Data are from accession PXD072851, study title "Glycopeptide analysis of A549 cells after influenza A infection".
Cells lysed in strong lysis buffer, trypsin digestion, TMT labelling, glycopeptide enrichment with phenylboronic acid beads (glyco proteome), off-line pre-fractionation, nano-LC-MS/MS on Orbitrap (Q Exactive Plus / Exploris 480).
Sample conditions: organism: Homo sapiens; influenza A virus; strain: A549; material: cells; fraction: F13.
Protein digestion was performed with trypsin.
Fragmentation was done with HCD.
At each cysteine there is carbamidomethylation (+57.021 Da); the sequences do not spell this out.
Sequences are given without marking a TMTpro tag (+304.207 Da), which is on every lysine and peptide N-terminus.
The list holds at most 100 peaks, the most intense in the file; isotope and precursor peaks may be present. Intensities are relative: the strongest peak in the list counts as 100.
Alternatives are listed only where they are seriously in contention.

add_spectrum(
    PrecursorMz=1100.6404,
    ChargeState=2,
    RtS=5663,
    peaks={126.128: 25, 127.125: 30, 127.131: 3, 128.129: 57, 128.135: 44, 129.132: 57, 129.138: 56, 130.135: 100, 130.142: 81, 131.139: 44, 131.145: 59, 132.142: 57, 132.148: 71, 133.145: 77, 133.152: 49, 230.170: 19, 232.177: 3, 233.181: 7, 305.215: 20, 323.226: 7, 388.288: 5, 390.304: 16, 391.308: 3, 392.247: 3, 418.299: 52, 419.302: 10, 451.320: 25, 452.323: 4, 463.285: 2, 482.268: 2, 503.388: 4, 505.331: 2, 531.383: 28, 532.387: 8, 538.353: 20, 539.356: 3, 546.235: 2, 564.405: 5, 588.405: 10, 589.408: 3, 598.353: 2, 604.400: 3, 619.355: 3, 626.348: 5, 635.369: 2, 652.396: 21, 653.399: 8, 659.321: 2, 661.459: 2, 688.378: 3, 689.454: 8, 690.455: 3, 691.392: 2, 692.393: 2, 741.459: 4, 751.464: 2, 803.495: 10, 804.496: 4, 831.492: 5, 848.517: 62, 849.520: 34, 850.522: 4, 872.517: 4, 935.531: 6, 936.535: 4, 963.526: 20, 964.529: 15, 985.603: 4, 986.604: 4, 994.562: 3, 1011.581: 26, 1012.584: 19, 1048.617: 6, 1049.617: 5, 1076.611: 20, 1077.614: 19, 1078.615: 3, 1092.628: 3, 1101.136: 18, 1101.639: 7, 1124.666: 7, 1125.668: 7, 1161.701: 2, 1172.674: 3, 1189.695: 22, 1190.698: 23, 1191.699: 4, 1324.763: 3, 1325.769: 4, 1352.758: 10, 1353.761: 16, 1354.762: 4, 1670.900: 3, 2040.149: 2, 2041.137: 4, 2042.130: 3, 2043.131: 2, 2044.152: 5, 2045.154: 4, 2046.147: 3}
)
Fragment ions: 126.13: tag reporter, 127.13: tag reporter, 127.13: tag reporter, 128.13: tag reporter, 128.14: tag reporter, 129.13: tag reporter, 129.14: tag reporter, 130.14: tag reporter, 130.14: tag reporter, 131.14: tag reporter, 131.15: tag reporter, 132.14: tag reporter, 132.15: tag reporter, 133.15: tag reporter, 133.15: tag reporter, 305.22: cleaved tag, 390.30: a1, 391.31: a1 isotope, 418.30: b1, 419.30: b1 isotope, 451.32: y1, 452.32: y1 isotope, 503.39: a2, 531.38: b2, 532.39: b2 isotope, 538.35: y2, 539.36: y2 isotope, 588.41: b3, 589.41: b3 isotope, 635.37: y3-NH3, 652.40: y3, 653.40: y3 isotope, 661.46: a4, 689.45: b4, 690.46: b4 isotope, 751.46: y4, 803.50: b5, 804.50: b5 isotope, 831.49: y5-NH3, 848.52: y5, 849.52: y5 isotope, 850.52: y5 2nd isotope, 935.53: a6, 936.54: a6 isotope, 963.53: b6, 964.53: b6 isotope, 994.56: y6-NH3, 1011.58: y6, 1012.58: y6 isotope, 1048.62: a7, 1049.62: a7 isotope, 1076.61: b7, 1077.61: b7 isotope, 1078.62: b7 2nd isotope, 1124.67: y7, 1125.67: y7 isotope, 1161.70: a8, 1172.67: b8-NH3, 1189.70: b8, 1190.70: b8 isotope, 1191.70: b8 2nd isotope, 1324.76: a9, 1325.77: a9 isotope, 1352.76: b9
Peptide: LIGTNCIIYPVNSK (confident)
Modifications: only the fixed ones
Molecular formula: C87[13C]14H168N20[15N]4O27S
Monoisotopic mass: 2199.2583 Da
Precursor mass error: +3.6 ppm
Intensity explained: 89%
Bond coverage: 13 of 13
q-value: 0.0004
Protein's organism: Homo sapiens